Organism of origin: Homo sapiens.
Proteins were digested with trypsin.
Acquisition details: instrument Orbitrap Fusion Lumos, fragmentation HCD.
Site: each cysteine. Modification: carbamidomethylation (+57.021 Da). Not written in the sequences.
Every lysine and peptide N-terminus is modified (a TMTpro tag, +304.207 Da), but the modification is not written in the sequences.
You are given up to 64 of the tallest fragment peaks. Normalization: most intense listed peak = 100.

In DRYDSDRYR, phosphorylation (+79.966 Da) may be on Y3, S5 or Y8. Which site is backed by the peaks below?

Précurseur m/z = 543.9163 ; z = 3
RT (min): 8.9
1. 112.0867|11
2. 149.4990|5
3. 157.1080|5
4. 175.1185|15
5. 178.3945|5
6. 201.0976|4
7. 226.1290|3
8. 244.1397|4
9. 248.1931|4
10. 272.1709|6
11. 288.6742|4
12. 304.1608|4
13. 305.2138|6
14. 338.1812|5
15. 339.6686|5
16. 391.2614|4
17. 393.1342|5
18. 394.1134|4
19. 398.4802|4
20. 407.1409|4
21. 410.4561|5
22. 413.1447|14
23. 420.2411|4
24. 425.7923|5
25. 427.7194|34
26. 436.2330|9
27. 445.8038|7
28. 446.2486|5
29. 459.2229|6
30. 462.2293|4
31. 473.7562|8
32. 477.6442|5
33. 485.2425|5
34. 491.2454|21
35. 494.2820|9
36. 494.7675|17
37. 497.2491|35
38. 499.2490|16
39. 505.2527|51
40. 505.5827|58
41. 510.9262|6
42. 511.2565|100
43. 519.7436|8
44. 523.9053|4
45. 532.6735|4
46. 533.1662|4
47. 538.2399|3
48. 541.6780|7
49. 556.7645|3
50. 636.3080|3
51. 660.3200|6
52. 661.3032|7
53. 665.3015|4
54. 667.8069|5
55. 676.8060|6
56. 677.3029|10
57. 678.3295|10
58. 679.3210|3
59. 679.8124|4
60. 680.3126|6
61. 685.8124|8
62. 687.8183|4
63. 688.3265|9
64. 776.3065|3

The ion evidence from b_4^2 at 427.7194 and y_5 at 776.3065 matches a modified S5 and not a modification on Y3. On the basis of y_2 at 338.1812 and y_3 at 494.2820, the site that fits is S5, not Y8. The modification lies on S5, hence DRYDS[+79.9663]DRYR.

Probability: 0.99
Labelled peaks: 175.1185 -> y_1 | 338.1812 -> y_2 | 494.2820 -> y_3 | 776.3065 -> y_5 | 420.2411 -> b_1 | 288.6742 -> b_2^2 | 427.7194 -> b_4^2 | 157.1080 -> y_1-18 | 678.3295 -> y_5-98 | 339.6686 -> y_5-98^2 | 556.7645 -> y_8-98^2 | 462.2293 -> b_5-98^2 | 519.7436 -> b_6-98^2 | 679.3210 -> b_8-98^2 | 511.2565 -> parent-98^3 | 538.2399 -> parent-17^3 | 112.0867 -> Imm-R-17 | 305.2138 -> intact tag